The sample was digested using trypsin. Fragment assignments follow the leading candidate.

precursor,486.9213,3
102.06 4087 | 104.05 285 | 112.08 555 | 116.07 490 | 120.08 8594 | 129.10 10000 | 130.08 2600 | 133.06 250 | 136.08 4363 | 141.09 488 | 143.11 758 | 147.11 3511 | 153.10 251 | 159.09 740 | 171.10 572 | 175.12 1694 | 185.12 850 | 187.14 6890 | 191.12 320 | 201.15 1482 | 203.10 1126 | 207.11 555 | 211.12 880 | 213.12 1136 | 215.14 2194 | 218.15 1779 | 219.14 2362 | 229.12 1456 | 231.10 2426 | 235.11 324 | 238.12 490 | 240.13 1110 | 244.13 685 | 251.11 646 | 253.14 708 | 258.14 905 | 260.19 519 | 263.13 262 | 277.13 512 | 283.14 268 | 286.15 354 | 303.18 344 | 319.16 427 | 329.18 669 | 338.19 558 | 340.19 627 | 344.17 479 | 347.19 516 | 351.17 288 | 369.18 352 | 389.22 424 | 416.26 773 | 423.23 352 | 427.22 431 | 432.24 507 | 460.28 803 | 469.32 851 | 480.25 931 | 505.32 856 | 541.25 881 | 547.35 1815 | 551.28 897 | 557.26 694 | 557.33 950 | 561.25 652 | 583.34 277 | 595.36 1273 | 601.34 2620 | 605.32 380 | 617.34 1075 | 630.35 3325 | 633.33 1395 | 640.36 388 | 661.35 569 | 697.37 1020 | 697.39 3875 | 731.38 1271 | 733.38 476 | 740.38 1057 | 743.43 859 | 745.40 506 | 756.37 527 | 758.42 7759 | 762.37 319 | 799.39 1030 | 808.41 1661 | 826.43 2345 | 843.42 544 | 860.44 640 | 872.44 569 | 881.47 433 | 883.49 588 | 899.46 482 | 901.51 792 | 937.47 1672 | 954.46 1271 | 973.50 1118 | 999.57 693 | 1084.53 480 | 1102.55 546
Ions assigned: [(102.06, "imm(E)"), (120.08, "imm(F)"), (147.11, "y1"), (218.15, "y2"), (238.12, "int(GT[Dehydrated]P)"), (258.14, "b2"), (329.18, "y3-H2O"), (340.19, "b3-NH3"), (347.19, "y3"), (423.23, "int(T[Dehydrated]PLE)"), (460.28, "y4"), (557.33, "y5"), (633.33, "b5"), (640.36, "y6"), (697.39, "y7"), (762.37, "b6"), (808.41, "y8-H2O"), (826.43, "y8"), (973.50, "y9"), (1084.53, "y10-H2O"), (1102.55, "y10")]
Peptide candidates:
1. KEVEFEGT[Dehydrated]PLEAK (prob. 0.90)
Modified residues: dehydration on T8
Calculated monoisotopic mass: 1457.7402 Da
Matched intensity: 27%
Backbone bonds with an ion: 11 of 12
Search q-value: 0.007
Neutral mass: 1457.742 Da